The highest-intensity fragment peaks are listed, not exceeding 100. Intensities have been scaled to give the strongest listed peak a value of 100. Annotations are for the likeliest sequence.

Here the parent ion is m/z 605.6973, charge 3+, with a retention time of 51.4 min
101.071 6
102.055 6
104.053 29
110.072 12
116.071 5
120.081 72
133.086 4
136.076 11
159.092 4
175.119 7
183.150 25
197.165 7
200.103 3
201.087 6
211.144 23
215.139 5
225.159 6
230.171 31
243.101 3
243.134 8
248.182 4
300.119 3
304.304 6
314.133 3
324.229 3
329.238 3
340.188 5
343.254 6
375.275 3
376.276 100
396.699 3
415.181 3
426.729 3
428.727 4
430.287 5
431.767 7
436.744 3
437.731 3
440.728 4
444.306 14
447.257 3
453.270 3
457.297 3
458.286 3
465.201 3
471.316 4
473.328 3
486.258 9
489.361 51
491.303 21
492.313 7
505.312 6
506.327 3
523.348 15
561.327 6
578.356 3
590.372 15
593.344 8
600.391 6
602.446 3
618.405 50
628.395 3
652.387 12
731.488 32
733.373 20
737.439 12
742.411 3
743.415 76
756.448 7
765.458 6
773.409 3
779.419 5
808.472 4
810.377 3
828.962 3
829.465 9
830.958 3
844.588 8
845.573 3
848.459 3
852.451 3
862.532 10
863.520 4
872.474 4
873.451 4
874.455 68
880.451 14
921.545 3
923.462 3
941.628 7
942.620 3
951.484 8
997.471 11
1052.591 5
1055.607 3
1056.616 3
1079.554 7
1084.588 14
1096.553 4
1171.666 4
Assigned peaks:
y1	376.276
y2	489.361
y3	618.405
y4	731.488
y6	941.628
y6++	471.316
b1	343.254
b2	444.306
b4	628.395
b5	743.415
b6	874.455
b8	1084.588
y3-H2O	600.391
b3-H2O	523.348
PL-CO internal	183.150
PL internal	211.144
LE-CO internal	215.139
LE internal	243.134
PSD internal	300.119
PLL internal	324.229
PLLE internal	453.270
E immonium	102.055
M immonium	104.053
intact tag	230.171
Best hit: (tmt)-LTPSDMPLLELK(tmt)
Conf.: 0.99
Formula: C77[13C]8H145N15[15N]2O23S
Theoretical neutral mass: 1814.0629 Da
Precursor error: +3.9 ppm
Backbone bonds with an ion: 9 of 11
Source protein: Activating signal cointegrator 1 complex subunit 2 (Ascc2, A0A8I6ANY1)
Residues: 232-243
Organism: Rattus norvegicus
Precursor neutral mass: 1814.070 Da
Probably co-isolated: (tmt)-TVMGDFAQFVDK(tmt) (3+), giving b2 430.287, y2 491.303, b3 561.327, y3 590.372, b5 733.373, y4 737.439, b6 880.451, b7 951.484

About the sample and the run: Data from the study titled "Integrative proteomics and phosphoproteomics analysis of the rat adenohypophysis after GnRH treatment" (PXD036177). Organism(s): Rattus norvegicus. The peptides come from proteins digested with trypsin. MS instrument: Q Exactive HF | fragmentation: HCD.